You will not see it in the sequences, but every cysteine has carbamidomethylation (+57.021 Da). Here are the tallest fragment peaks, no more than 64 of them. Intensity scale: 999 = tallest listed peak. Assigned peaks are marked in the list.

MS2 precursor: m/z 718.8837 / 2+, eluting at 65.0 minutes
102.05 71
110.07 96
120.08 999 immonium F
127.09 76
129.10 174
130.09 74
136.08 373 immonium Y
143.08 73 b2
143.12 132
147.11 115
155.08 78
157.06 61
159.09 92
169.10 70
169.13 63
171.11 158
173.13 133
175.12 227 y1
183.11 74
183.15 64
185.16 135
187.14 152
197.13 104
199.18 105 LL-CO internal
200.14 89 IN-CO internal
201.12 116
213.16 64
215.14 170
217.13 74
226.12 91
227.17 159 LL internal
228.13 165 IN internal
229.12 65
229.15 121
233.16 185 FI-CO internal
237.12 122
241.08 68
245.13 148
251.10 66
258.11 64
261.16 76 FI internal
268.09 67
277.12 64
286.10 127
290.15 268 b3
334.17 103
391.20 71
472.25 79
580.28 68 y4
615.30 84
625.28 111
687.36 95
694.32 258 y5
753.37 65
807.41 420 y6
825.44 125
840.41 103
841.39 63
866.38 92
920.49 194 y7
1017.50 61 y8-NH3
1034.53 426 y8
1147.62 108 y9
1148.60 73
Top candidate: AAFINLLNNYQR
Confidence in the match: 99%
Mods: none
Molecular formula: C65H101N19O18
Theoretical neutral mass: 1435.7572 Da
Precursor error: -3.0 ppm
Share of listed intensity explained: 49%
Bond coverage: 8 of 11
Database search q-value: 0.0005
From protein: Uridylate-specific endoribonuclease (ENDOU, P21128)
Location: 200-211
Measured neutral mass: 1435.753 Da
Peptide ends: one end was not made by the enzyme
Residues the ladder does not order: N9-Q11

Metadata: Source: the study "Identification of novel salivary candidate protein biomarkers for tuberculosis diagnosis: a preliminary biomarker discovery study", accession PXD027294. The material is from Homo sapiens. Sample details: material: saliva. Peptides were produced with trypsin as the protease. Spectra were recorded on Q Exactive using HCD fragmentation.